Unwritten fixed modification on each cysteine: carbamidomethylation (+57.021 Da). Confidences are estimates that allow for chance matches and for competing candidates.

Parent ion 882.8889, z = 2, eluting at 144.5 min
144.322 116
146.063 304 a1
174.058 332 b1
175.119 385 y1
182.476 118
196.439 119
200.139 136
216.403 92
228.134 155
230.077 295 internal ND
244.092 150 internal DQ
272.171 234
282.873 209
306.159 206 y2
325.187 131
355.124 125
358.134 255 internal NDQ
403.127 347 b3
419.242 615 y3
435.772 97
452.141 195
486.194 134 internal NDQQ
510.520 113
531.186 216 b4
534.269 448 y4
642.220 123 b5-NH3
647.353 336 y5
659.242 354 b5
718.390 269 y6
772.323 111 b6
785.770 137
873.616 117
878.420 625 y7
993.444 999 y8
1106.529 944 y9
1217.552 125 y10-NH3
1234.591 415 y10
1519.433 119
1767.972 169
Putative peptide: [Acetyl]-MNDQQLDCALDLMR
Estimated probability: 0.99
Modified residues: acetylation on the N-terminus | Elemental formula: C70H117N21O26S3 | Precursor error: -0.5 ppm | Explained intensity: 77% | Bond coverage: 12 of 13 | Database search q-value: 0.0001 | Species: Sparus aurata

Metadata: The sample is from Sparus aurata. Experimental condition: material: skin mucus; treatment: hypoxia. Digestion was done with trypsin. Acquired on Q Exactive.